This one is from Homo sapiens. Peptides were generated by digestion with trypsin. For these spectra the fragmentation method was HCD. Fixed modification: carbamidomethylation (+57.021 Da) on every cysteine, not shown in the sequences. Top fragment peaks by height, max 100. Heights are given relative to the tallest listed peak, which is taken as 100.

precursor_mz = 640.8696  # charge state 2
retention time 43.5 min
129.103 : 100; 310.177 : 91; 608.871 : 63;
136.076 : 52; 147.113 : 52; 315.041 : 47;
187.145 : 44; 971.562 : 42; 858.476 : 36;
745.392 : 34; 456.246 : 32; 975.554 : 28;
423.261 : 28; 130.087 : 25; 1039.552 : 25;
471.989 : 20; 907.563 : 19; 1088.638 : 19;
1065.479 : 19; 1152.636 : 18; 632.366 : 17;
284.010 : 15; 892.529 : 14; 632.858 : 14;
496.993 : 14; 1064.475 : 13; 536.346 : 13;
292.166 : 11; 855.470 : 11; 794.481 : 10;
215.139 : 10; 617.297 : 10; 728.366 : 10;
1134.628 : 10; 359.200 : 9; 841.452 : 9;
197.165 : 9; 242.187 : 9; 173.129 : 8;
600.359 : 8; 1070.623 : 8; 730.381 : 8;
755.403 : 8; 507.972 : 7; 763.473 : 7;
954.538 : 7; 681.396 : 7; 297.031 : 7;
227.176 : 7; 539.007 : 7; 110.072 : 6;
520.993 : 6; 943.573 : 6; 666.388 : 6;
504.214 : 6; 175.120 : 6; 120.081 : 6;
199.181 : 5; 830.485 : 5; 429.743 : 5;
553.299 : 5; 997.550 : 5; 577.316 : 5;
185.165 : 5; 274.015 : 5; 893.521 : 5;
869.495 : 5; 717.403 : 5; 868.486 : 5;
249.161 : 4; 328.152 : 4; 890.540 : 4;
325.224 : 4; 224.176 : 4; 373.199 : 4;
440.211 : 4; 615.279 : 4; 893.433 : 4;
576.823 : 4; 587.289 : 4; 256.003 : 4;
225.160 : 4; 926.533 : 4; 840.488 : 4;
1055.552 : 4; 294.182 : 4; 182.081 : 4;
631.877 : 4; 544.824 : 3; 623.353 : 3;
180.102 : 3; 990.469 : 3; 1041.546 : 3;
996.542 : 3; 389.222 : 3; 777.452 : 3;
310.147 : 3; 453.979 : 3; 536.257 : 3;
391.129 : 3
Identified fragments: 129.103 y1-H2O, 130.087 y1-NH3, 136.076 Y immonium, 147.113 y1, 199.181 int IL-CO, 224.176 b2-H2O, 225.160 b2-NH3, 227.176 int IL, 242.187 b2, 292.166 y2-H2O, 310.177 y2, 325.224 b3-CH4SO, 373.199 b6^2+, 389.222 b3, 391.129 int M[+15.9949]EN, 423.261 y3, 429.743 b7^2+, 504.214 int LM[+15.9949]EN, 536.346 y4, 544.824 y9-CH4SO^2+, 576.823 y9^2+, 608.871 p-CH4SO^2+, 615.279 b5-NH3, 681.396 b6-CH4SO, 717.403 a6, 728.366 b6-NH3, 745.392 b6, 763.473 y6, 794.481 b7-CH4SO, 830.485 a7, 841.452 b7-NH3, 858.476 b7, 907.563 b8-CH4SO, 943.573 a8, 954.538 b8-NH3, 971.562 b8, 975.554 y8-CH4SO, 1039.552 y8, 1070.623 b9-CH4SO, 1088.638 y9-CH4SO, 1134.628 b9, 1152.636 y9
Possible peptides:
  KLM[+15.9949]ENILLYK [99%]
Calculated mass: 1279.7210 Da; Intensity explained: 62%; Bonds covered: 8 of 9; Organism: Homo sapiens